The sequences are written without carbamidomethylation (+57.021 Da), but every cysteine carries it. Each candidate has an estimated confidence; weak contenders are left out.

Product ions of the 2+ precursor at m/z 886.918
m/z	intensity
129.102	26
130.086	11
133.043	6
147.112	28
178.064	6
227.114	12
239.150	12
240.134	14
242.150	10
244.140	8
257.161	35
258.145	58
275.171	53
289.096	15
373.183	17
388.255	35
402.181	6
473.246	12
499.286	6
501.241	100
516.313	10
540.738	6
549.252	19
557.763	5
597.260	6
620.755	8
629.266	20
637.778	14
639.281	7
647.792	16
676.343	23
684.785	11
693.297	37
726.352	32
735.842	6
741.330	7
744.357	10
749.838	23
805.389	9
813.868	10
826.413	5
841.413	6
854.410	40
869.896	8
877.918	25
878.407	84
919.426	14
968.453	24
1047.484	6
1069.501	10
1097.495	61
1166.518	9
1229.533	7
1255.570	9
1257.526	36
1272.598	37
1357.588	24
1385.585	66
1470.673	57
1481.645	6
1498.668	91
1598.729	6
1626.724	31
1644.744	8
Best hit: SREQPQQNECQIQK
Estimated probability: 99%
Modified residues: only the fixed ones
Calculated monoisotopic mass: 1771.8271 Da
Cleavages seen: 11 of 13
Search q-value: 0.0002
Measured neutral mass: 1771.821 Da
Order not shown by the fragments: S1-R2, P5-Q6
Explained peaks: b4 at 501.241, b12 at 1498.668, precursor-NH3(2+) at 878.407, b11 at 1385.585, b9 at 1097.495, y2-NH3 at 258.145, a12 at 1470.673, y2 at 275.171, b7 at 854.410, y10 at 1272.598, b11(2+) at 693.297, b10 at 1257.526, y2-H2O at 257.161, y3 at 388.255, b6 at 726.352, b13 at 1626.724, y1 at 147.112, y1-H2O at 129.102, precursor-H2O(2+) at 877.918, b8 at 968.453, a11 at 1357.588, b12(2+) at 749.838, y5 at 676.343, b10(2+) at 629.266, b9(2+) at 549.252, b3 at 373.183, internal CQ at 289.096, y7 at 919.426, b2-NH3 at 227.114, a4 at 473.246, b11-NH3(2+) at 684.785, y1-NH3 at 130.086, internal QI at 242.150, a9 at 1069.501, y4 at 516.313, b13(2+) at 813.868, y10-NH3 at 1255.570, y6 at 805.389, b2 at 244.140, b10-NH3(2+) at 620.755, b12-NH3(2+) at 741.330, a10 at 1229.533, b9-NH3(2+) at 540.738, b12-NH3 at 1481.645, y4-NH3 at 499.286, internal PQQNE at 597.260, y8 at 1047.484, internal CQI at 402.181, immonium C(cam) at 133.043, a13 at 1598.729, a7 at 826.413

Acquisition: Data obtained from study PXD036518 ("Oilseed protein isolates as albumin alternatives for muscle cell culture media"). enzyme=trypsin. The spectra come from Orbitrap Exploris 480, and fragmentation was by HCD.